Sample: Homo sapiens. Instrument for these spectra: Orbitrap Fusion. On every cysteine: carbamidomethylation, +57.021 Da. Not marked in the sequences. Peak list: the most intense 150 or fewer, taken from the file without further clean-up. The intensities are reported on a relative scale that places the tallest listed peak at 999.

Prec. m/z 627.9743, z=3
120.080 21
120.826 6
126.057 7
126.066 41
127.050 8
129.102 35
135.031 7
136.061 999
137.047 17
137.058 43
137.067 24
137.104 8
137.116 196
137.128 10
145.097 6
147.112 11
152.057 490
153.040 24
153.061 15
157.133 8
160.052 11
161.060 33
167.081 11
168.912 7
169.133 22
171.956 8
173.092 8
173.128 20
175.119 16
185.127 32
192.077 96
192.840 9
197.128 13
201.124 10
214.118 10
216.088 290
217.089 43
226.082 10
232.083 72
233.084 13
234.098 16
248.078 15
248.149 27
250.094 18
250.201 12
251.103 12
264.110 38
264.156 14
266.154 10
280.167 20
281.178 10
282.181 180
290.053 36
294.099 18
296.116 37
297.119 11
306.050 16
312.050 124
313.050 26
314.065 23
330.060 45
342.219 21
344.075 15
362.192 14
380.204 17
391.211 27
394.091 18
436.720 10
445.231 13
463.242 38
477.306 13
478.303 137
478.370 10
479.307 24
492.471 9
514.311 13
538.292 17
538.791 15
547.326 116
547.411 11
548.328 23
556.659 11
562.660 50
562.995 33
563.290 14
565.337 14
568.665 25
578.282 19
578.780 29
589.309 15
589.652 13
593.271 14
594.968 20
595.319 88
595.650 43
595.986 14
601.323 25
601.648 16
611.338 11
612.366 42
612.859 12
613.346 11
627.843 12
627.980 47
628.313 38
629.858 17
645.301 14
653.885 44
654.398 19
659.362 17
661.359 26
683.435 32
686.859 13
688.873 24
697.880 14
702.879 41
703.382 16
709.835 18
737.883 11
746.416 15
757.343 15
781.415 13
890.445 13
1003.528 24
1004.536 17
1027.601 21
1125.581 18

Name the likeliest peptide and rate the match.
GGEK[Label:13C(6)15N(2)]T[Phospho]PVSGSLK[Label:13C(6)15N(2)]S[Phospho]PVPR[Label:13C(6)15N(4)], 0.99

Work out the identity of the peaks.
y2 at 282.181 | y4 at 478.303 | y5-H3PO4 at 547.326 | parent-H3PO4(3+) at 595.319 | parent(3+) at 627.980 | parent-H3PO4(3+) isotope at 595.650 | y12-H3PO4(2+) at 612.366 | y13-H3PO4(2+) at 702.879 | b5-H3PO4 at 463.242 | parent(3+) isotope at 628.313 | y1 at 185.127 | y6-H3PO4 at 683.435 | y6(2+) at 391.211 | y12(2+) at 661.359 | b11-H3PO4 at 1003.528 | y4 isotope at 479.307 | y5-H3PO4 isotope at 548.328 | y6-H3PO4(2+) at 342.219 | y10-H3PO4 at 1027.601 | y10 at 1125.581 | b11-H3PO4 isotope at 1004.536 | b7-H3PO4 at 659.362 | b4 at 380.204 | y13-H3PO4(2+) isotope at 703.382 | b7 at 757.343 | y10(2+) at 563.290 | parent-H3PO4(3+) 2nd isotope at 595.986 | b4-H2O at 362.192 | y5 at 645.301 | y10-H3PO4(2+) at 514.311 | b10-H3PO4 at 890.445 | y6 at 781.415 | y12-H3PO4(2+) isotope at 612.859 | b3-H2O at 226.082

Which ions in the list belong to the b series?
b4 and b7.

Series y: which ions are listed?
y1, y2, y4, y5, y6, y10 and y12.

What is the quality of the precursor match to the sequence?
By calculation the m/z is 627.9742, which means an error of +0.1 ppm.

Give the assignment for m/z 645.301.
The peak at m/z 645.301 belongs to y5, i.e. the last 5 residues (SPVPR), charge 1+.